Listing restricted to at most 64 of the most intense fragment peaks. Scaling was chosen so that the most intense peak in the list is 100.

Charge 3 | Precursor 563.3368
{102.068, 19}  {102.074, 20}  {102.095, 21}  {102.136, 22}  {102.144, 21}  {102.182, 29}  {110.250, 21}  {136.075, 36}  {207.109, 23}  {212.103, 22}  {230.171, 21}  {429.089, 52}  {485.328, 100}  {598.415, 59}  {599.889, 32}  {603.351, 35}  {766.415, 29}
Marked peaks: 603.35 y5, 766.42 y6, 485.33 b3, 598.42 b4, 212.10 internal PN, 136.08 Y immonium, 230.17 cleaved tag
First choice: [TMT6plex]-LAALPNIYELVSR [0.90]
Mods: a TMT 6/10/11-plex tag on the N-terminus; Chemical formula: C75[13C]4H131N18[15N]O21; Bond coverage: 4 of 12; Protein: DNA replication licensing factor MCM5 (Mcm5, A0ABK0M285); Protein positions: 325-337; Organism: Rattus norvegicus; Measured neutral mass: 1686.989 Da; Residues whose order the peaks leave open: L1-A3, P5-I7, E9-R13

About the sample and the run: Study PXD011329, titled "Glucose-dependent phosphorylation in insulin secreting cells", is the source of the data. Source organism: Rattus norvegicus. The sample: strain: INS-1E; material: cell lysate; medium: Krebs-Ringer bicarbonate HEPES buffer; multiplexed conditions: high glucose 16.7 mM and low glucose 2.5 mM at 5, 30 and 60 min. The digesting enzyme was trypsin. The peptides were measured on LTQ Orbitrap Elite.